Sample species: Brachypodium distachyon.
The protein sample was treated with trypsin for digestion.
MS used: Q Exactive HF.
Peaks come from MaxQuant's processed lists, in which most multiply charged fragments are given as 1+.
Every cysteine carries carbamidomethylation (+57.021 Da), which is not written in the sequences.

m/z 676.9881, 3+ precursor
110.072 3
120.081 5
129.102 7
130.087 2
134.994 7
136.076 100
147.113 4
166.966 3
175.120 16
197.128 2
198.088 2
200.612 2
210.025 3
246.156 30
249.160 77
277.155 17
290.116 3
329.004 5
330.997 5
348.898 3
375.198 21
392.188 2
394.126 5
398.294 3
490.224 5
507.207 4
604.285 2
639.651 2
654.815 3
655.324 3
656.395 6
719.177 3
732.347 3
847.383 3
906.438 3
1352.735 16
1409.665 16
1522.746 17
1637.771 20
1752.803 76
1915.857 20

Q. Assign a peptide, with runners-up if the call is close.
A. LYDDLTTGFRN(+0.98)LEDEAR - 98%

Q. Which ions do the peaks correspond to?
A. y1 (175.120), y2 (246.156), y3 (375.198), y4 (490.224), y6 (732.347), y7 (847.383), y10^2 (604.285), y11^2 (654.815), y12 (1409.665), y13 (1522.746), y14 (1637.771), y15 (1752.803), y16 (1915.857), b2 (277.155), b3 (392.188), b4 (507.207), a2 (249.160), internal YDD (394.126), imm. F (120.081), imm. Y (136.076)

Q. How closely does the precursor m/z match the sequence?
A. With a calculated m/z of 676.9885, the error comes to -0.6 ppm.

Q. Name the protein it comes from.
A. V-type proton ATPase catalytic subunit A (LOC100837180, I1HXT6), residues 605 to 621; number of other genes with the same peptide: 1.